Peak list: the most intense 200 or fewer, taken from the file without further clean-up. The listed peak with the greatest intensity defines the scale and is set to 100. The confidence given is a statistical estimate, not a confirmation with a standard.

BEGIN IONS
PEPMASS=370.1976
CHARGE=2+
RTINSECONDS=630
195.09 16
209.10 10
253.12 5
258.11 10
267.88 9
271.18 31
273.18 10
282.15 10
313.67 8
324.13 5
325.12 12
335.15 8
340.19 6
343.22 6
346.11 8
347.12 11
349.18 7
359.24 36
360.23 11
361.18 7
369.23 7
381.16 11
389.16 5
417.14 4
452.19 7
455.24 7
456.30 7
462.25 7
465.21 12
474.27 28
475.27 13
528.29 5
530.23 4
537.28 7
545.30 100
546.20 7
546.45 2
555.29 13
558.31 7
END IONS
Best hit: GHADALR 0.98
Modifications: none | Elemental formula: C30H50N12O10 | Calculated mass: 738.3773 Da | Precursor mass error: +4.5 ppm | Matched intensity: 54% | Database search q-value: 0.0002 | Protein match: N-methylhydantoinase HyuB (CCNA_02454, A0A0H3C9T9) | Position in protein: 88-94 | Species: Caulobacter vibrioides | Measured neutral mass: 738.381 Da | Residues the ladder does not order: G1-H2, L6-R7
Fragment ions: [(545.30, "y5"), (359.24, "y3"), (271.18, "y2-NH3"), (474.27, "y4"), (195.09, "b2"), (475.27, "y4 M+1"), (381.16, "b4"), (209.10, "int HA"), (452.19, "b5"), (324.13, "int HAD"), (528.29, "y5-NH3")]

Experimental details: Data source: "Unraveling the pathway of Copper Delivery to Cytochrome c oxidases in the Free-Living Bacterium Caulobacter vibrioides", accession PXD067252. Organism(s): Caulobacter vibrioides NA1000. Sample conditions: strain: NA1000; material: whole cells. Protease used: trypsin. Acquired on timsTOF Pro.